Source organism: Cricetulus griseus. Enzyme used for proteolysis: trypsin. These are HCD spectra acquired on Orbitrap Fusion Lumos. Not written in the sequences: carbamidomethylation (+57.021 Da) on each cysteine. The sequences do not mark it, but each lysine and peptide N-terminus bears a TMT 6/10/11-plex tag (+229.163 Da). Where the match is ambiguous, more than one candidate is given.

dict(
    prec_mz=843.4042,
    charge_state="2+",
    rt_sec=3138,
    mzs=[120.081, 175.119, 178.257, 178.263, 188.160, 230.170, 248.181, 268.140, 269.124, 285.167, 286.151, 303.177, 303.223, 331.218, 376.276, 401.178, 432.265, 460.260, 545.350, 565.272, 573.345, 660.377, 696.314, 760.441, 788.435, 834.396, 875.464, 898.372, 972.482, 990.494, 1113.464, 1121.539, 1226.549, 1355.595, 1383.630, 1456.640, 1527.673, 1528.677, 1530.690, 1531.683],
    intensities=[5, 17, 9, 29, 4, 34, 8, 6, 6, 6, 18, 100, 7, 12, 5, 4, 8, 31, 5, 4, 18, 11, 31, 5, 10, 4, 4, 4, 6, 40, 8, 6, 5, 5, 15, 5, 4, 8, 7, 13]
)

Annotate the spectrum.
175.119 is y1+ +R; 303.177 is y2+ +Q; 565.272 is y4+ +FD; 696.314 is y5+ +M; 898.372 is y7+ +SD; 1113.464 is y9+ +SQ; 1226.549 is y10+ +L; 1355.595 is y11+ +E; 331.218 is b1+ +T; 460.260 is b2+ +E; 573.345 is b3+ +L; 660.377 is b4+ +S; 788.435 is b5+ +Q; 875.464 is b6+ +S; 990.494 is b7+ +D; 1121.539 is b8+ +M; 1383.630 is b10+ +FD; 285.167 is y2-H2O+; 286.151 is y2-NH3+; 401.178 is y3-NH3+; 972.482 is b7-H2O+; 303.223 is a1+; 432.265 is a2+; 545.350 is a3+; 760.441 is a5+; 834.396 is p-H2O++; 120.081 is immonium F; 230.170 is tag ion

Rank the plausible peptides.
1) TELSQSDMFDQR 0.99

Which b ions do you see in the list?
b1, b2, b3, b4, b5, b6, b7, b8 and b10.

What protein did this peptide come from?
Eukaryotic peptide chain release factor subunit 1 (Etf1, A0A9J7FC62), residues 234 to 245; the same sequence is also encoded elsewhere (other genes: 2).

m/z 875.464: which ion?
The peak at m/z 875.464 is b6+: the first 6 residues (TELSQS), charge 1+.

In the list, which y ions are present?
y1, y2, y4, y5, y7, y9, y10 and y11.